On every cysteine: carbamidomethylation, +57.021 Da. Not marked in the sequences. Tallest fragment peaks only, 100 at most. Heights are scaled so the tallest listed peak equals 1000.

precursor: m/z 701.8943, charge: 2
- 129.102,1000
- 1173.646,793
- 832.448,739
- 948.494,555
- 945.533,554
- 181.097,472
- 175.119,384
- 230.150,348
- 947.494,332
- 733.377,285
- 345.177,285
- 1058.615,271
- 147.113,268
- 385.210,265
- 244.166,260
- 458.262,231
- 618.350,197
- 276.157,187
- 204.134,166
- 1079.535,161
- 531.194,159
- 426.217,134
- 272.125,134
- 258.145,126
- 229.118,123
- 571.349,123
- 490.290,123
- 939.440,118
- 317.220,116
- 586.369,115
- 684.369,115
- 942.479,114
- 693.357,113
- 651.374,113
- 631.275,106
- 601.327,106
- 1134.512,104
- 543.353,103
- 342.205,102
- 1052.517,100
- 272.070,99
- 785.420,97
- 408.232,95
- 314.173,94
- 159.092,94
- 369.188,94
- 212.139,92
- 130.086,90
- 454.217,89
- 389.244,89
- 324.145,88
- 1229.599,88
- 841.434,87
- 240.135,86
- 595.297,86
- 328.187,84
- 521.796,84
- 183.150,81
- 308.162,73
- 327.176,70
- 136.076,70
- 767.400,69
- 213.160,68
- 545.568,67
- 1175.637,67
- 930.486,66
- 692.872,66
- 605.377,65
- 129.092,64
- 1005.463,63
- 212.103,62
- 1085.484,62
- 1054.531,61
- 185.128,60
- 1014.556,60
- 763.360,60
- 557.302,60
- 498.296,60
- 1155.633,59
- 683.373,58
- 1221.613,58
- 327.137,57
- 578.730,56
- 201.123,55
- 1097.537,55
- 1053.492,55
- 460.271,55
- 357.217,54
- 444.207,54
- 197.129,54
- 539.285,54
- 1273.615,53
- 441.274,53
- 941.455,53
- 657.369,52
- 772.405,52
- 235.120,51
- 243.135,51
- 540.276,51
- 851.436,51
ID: TKDLIVDQTIEK [0.50]; or TKDLLVDQTIEK [0.50]
These differ only by I and L, which have the same mass.
Observed mass: 1401.774 Da
Fragment matches (best match): 129.102 is y1-H2O; 130.086 is y1-NH3; 147.113 is y1; 212.139 is b2-H2O; 230.150 is b2; 258.145 is y2-H2O; 276.157 is y2; 328.187 is int IVD; 342.205 is int DLI; 345.177 is b3; 357.217 is int KDL; 389.244 is y3; 441.274 is int DLIV; 458.262 is b4; 490.290 is y4; 543.353 is a5; 571.349 is b5; 601.327 is y5-NH3; 618.350 is y5; 651.374 is y11++; 733.377 is y6; 832.448 is y7; 945.533 is y8; 1014.556 is b9; 1058.615 is y9; 1155.633 is y10-H2O; 1173.646 is y10

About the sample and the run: Sample source (organism): Homo sapiens. The sample: strain: HEK-293T; material: cells; genotype: Flag empty vector; treatment: anti-Flag immunoprecipitation; time: 48 h after transfection; extract: Flag M2-agarose pull-down, SDS-PAGE. The protease here was trypsin. The fragmentation method was HCD, and the measurements were made on Orbitrap Fusion Lumos.